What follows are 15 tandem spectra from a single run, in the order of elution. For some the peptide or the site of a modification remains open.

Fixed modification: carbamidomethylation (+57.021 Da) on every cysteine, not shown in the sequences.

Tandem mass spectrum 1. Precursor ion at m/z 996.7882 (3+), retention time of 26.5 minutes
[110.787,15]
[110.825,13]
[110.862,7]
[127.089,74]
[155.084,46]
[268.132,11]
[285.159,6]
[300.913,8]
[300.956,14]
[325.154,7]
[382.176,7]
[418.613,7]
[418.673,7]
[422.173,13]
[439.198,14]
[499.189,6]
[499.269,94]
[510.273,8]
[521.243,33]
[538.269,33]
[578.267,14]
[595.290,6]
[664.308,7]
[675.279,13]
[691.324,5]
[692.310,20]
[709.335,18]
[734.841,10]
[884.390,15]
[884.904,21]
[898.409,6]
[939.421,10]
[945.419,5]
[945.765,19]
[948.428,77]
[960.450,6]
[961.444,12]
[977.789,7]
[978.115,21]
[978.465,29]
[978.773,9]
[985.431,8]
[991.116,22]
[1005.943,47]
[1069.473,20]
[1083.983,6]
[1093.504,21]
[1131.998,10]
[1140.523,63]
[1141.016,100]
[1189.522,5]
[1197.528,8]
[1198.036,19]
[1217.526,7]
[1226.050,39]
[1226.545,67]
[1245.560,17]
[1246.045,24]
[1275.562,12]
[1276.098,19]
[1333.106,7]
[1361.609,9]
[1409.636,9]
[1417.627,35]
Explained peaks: -
Match: no confident match
Precursor neutral mass: 2987.343 Da

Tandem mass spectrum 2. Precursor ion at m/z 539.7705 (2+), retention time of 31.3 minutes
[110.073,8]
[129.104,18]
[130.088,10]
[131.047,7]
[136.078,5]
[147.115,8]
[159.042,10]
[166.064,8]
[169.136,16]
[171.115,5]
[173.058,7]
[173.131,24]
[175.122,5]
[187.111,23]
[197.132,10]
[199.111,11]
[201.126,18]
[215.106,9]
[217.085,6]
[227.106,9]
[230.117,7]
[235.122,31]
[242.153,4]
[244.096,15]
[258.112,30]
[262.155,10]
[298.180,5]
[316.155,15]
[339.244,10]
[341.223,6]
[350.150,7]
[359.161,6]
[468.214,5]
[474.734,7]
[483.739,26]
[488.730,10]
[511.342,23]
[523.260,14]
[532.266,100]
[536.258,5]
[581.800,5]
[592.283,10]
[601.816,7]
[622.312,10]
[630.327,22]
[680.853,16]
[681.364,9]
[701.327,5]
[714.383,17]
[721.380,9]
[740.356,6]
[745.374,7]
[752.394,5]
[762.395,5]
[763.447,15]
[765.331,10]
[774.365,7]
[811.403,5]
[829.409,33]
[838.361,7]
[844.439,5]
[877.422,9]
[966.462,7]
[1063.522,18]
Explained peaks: 147.115 y1 +K, 592.283 y5, 762.395 y7 +GI, 130.088 y1-NH3
Match: TTNGIGEVCK
Match confidence: 0.60
Alternatives: none in contention
Precursor neutral mass: 1077.526 Da

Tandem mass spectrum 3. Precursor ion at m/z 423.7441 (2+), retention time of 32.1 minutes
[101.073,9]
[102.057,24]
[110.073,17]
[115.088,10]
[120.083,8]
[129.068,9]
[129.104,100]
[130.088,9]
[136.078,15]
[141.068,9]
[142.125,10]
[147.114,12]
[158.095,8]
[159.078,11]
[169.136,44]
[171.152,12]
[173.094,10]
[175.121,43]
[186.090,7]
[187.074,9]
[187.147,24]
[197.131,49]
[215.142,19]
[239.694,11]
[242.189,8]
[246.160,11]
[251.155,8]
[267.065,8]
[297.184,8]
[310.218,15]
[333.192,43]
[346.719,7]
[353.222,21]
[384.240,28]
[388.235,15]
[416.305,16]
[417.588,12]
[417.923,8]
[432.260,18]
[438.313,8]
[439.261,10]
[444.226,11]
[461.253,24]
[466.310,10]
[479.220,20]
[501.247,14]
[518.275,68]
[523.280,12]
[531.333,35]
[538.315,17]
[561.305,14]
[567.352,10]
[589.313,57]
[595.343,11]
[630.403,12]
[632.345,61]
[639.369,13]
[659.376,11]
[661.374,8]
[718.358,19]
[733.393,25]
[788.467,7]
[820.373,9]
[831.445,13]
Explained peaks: 175.121 y1 +R, 432.260 y4 +SIG, 561.305 y5 +E, 632.345 y6 +A, 733.393 y7 +T, 215.142 b2 +LT, 158.095 y1-NH3, 197.131 b2-H2O, 187.147 a2, 102.057 imm(E)
Match: LTAESIGR
Match confidence: 0.90
Alternatives: none in contention
Monoisotopic mass: 845.4607 Da
Precursor neutral mass: 845.474 Da
Likely also present: IKPVLEAGQSAR, 3+, precursor 423.59. Ions: 242.189 b2, 246.160 y2, 333.192 y3, 438.313 b4, 461.253 y4, 518.275 y5, 589.313 y6, 718.358 y7, 831.445 y8

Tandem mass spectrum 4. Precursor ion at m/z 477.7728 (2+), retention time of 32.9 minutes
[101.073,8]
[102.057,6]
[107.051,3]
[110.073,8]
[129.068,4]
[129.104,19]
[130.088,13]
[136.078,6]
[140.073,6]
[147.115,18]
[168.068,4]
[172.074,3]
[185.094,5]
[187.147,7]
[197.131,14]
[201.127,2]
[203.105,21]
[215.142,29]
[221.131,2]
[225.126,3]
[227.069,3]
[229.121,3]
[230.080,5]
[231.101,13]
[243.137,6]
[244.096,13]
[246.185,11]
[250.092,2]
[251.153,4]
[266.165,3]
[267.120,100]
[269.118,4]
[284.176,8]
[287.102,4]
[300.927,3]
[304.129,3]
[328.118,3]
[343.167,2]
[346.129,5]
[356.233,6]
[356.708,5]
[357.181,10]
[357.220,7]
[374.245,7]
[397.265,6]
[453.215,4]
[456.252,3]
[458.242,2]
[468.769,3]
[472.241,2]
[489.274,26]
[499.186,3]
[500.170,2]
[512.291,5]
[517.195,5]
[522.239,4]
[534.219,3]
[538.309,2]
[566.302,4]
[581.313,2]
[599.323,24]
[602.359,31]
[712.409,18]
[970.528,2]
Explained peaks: 147.115 y1 +K, 284.176 y2 +H, 397.265 y3 +L, 512.291 y4 +D, 599.323 y5 +S, 712.409 y6 +I, 356.708 y6++, 243.137 b2 +EI, 129.104 y1-H2O, 130.088 y1-NH3, 266.165 y2-H2O, 581.313 y5-H2O, 225.126 b2-H2O, 102.057 a1, 215.142 a2, 468.769 p-H2O++, 453.215 int(SDLH), 110.073 imm(H)
Match: EIISDLHK
Match confidence: 0.90
Alternatives: none in contention
Monoisotopic mass: 953.5182 Da
Precursor neutral mass: 953.531 Da

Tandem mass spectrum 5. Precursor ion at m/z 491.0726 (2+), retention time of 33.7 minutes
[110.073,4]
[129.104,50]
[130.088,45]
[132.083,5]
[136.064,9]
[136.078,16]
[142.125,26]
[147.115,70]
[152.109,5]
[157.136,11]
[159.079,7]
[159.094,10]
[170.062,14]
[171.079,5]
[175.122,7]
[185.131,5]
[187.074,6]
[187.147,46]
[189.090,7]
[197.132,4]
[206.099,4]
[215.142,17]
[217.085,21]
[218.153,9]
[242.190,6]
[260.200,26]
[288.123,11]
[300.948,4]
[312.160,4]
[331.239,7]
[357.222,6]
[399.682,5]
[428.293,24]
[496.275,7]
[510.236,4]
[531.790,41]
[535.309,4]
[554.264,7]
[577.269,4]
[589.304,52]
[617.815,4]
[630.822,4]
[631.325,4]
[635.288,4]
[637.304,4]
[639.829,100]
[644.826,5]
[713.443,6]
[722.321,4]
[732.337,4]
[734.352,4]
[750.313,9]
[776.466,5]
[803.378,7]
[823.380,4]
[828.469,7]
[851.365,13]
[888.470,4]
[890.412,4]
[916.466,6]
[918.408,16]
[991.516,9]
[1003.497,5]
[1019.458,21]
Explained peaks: -
Match: none found
Precursor neutral mass: 980.131 Da

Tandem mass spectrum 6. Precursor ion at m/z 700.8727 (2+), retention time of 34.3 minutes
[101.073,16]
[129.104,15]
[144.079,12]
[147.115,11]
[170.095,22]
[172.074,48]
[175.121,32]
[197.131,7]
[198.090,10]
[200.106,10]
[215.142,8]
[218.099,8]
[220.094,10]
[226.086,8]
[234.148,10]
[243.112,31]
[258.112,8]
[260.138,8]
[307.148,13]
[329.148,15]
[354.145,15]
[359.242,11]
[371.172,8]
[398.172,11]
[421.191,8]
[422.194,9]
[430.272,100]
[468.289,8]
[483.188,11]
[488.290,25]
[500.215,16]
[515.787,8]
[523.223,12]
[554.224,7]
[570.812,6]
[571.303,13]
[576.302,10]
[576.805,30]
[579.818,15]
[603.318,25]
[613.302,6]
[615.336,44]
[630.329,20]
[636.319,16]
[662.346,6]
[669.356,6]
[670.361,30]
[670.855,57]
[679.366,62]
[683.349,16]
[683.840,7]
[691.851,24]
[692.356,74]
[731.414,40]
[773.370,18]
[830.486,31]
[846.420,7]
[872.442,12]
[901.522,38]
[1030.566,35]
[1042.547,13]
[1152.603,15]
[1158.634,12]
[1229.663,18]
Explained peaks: -
Match: no peptide assigned
Precursor neutral mass: 1399.731 Da

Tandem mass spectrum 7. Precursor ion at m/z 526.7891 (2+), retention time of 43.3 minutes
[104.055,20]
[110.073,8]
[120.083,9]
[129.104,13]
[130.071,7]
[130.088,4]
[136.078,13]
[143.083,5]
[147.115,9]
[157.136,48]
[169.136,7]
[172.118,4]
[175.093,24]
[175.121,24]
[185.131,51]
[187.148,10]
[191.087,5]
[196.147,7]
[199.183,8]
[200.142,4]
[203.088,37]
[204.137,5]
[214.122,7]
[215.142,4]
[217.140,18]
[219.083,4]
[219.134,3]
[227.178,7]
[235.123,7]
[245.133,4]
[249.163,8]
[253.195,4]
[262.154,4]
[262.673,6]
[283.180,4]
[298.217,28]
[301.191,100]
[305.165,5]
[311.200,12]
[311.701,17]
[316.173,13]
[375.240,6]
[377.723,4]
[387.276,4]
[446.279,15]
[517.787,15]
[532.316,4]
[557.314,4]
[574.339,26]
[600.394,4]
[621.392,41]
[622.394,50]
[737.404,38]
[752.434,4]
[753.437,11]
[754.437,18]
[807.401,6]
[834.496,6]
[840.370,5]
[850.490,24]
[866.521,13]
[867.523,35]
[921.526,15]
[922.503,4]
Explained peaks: -
Match: no reliable match
Precursor neutral mass: 1051.564 Da

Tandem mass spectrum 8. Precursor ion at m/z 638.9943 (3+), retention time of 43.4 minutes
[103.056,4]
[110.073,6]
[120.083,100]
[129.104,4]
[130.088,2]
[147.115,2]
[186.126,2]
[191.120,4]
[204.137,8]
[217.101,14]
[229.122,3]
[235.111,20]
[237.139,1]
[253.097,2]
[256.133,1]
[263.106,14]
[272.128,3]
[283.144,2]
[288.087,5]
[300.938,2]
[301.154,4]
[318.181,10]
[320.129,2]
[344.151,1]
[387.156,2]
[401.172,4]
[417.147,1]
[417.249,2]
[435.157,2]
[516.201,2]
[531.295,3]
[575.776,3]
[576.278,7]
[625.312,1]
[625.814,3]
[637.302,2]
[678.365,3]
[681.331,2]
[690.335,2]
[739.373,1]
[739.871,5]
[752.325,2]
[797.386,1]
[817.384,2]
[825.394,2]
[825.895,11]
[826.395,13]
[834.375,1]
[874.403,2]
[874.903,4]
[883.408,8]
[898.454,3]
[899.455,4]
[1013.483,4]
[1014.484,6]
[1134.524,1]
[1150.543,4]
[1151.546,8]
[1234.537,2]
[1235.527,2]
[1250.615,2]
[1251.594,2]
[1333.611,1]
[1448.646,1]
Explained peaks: -
Match: none found
Precursor neutral mass: 1913.961 Da

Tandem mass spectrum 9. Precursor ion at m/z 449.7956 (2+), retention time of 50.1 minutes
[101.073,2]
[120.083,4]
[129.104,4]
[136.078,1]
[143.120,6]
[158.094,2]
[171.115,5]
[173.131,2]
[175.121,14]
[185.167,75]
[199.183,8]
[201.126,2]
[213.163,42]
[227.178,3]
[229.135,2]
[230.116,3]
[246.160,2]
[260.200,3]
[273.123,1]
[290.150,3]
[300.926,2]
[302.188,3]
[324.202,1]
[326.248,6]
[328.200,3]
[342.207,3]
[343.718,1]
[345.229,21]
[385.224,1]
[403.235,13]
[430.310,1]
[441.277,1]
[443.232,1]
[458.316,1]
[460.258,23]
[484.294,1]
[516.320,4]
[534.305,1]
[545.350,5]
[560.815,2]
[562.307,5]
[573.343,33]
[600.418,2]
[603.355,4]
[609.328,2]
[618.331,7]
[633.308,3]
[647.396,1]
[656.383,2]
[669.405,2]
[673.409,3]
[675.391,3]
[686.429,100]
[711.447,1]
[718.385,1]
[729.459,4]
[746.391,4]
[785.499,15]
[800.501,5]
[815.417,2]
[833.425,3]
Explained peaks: 175.121 y1 +R, 246.160 y2 +A, 345.229 y3 +V, 460.258 y4 +D, 573.343 y5 +L, 686.429 y6 +L, 343.718 y6++, 785.499 y7 +V, 213.163 b2 +IV, 326.248 b3 +L, 158.094 y1-NH3, 229.135 y2-NH3, 328.200 y3-NH3, 443.232 y4-NH3, 669.405 y6-NH3, 185.167 a2, 143.120 int(VA-CO), 171.115 int(VA), 199.183 int(LL-CO), 227.178 int(LL), 342.207 int(LLD), 441.277 int(VLLD)
Match: IVLLDVAR
Match confidence: 0.98
Alternatives: none in contention
Monoisotopic mass: 897.5648 Da
Precursor neutral mass: 897.577 Da
Likely also present: IDRVFDSLLDR, 3+, precursor 450.25. Ions: 290.150 y2, 385.224 b3, 403.235 y3, 484.294 b4, 516.320 y4, 603.355 y5, 718.385 y6, 746.391 b6, 833.425 b7

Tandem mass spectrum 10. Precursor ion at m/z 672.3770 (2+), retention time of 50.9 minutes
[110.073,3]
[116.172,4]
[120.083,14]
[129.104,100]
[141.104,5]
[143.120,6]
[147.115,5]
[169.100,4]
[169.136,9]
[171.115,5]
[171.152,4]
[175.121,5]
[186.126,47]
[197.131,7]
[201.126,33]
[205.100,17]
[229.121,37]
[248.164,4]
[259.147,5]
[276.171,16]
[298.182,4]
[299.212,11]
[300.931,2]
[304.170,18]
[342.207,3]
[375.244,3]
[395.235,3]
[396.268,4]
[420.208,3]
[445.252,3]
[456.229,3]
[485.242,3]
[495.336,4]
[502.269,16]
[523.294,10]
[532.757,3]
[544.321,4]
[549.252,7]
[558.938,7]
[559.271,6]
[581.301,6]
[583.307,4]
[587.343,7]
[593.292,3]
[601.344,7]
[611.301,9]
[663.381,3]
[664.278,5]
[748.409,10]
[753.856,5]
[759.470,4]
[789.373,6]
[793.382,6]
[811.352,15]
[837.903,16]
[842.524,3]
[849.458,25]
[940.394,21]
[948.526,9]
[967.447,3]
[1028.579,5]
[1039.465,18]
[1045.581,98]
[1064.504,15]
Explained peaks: -
Match: none found
Precursor neutral mass: 1342.739 Da

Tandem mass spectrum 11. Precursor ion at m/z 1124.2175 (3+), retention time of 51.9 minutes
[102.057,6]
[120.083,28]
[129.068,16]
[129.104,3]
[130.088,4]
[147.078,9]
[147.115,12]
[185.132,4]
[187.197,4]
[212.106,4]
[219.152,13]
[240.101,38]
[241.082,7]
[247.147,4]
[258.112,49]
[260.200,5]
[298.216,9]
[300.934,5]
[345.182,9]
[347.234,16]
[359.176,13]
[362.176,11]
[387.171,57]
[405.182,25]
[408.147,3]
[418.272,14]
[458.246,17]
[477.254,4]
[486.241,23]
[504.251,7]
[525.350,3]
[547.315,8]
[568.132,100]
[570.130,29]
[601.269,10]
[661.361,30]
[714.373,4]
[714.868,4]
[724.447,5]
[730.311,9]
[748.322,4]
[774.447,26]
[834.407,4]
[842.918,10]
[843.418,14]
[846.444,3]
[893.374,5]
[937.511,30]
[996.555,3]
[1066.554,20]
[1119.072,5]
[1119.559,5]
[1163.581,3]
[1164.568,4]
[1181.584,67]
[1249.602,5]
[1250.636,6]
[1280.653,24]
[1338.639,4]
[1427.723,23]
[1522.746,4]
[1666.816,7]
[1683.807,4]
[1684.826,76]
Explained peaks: -
Match: no reliable match
Precursor neutral mass: 3369.631 Da

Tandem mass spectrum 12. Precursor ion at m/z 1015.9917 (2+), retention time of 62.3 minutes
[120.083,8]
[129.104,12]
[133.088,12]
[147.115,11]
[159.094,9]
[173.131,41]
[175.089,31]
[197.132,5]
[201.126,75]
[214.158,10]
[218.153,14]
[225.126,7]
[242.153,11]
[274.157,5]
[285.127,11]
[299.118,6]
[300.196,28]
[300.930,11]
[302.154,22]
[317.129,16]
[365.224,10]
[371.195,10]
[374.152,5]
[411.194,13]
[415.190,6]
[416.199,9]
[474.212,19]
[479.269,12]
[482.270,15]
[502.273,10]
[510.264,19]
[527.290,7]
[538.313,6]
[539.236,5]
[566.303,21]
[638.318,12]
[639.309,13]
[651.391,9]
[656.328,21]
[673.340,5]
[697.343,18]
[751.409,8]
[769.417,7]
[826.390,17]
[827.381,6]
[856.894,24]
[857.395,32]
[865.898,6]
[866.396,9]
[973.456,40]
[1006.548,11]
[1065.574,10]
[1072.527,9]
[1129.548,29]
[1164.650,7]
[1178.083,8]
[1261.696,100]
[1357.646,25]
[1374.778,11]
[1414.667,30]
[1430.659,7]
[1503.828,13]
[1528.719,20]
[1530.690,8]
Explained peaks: -
Match: none found
Precursor neutral mass: 2029.969 Da

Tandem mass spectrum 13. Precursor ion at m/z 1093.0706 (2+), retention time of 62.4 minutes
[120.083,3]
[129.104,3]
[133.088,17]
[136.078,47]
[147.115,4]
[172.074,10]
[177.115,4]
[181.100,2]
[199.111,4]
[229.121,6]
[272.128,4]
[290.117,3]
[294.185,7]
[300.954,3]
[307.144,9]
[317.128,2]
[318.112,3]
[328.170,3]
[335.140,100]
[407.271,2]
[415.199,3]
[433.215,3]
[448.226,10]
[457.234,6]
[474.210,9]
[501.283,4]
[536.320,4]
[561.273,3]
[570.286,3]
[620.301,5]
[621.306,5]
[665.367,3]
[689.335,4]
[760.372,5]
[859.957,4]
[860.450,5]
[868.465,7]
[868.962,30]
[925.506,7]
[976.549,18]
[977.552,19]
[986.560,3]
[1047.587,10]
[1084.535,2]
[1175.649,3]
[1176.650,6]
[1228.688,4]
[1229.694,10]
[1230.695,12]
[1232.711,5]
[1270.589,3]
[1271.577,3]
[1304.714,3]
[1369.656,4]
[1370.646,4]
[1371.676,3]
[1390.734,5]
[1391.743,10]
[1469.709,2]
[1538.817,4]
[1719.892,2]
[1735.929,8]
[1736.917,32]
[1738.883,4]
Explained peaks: -
Match: none found
Precursor neutral mass: 2184.127 Da

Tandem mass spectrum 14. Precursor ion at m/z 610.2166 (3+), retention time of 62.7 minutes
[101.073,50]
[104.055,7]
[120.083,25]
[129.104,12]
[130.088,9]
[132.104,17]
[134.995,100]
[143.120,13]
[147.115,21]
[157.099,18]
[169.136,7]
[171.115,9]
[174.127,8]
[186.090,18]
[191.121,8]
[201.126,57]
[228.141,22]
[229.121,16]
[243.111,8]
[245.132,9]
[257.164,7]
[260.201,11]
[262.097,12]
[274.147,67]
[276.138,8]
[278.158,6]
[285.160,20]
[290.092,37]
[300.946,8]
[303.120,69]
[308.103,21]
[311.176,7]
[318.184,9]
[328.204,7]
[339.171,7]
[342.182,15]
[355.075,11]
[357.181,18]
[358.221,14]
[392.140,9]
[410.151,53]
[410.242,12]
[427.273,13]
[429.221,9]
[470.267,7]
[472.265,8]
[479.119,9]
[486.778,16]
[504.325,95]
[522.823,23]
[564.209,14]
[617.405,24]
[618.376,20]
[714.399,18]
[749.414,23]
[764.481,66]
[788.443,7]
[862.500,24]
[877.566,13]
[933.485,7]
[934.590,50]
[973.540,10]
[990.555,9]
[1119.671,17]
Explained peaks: -
Match: unidentified
Precursor neutral mass: 1827.628 Da

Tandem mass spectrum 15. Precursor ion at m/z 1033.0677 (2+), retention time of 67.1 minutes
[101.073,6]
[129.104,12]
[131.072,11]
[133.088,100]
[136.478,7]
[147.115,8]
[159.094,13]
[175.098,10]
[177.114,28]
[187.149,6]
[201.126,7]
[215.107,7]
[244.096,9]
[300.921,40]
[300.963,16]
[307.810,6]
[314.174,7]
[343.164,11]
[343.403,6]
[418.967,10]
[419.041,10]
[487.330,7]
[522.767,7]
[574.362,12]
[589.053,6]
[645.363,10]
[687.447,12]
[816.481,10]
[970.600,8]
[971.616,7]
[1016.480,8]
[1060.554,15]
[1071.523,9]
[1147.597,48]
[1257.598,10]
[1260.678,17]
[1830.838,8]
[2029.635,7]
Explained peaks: -
Match: unknown
Precursor neutral mass: 2064.121 Da

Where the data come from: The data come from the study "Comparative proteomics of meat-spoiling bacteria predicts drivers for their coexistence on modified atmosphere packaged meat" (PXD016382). The sample: material: bacterial cells; medium: meat simulation medium; time: exponential growth phase. Protease: trypsin. Peptides were fragmented with HCD and the spectra were recorded on Q Exactive HF-X.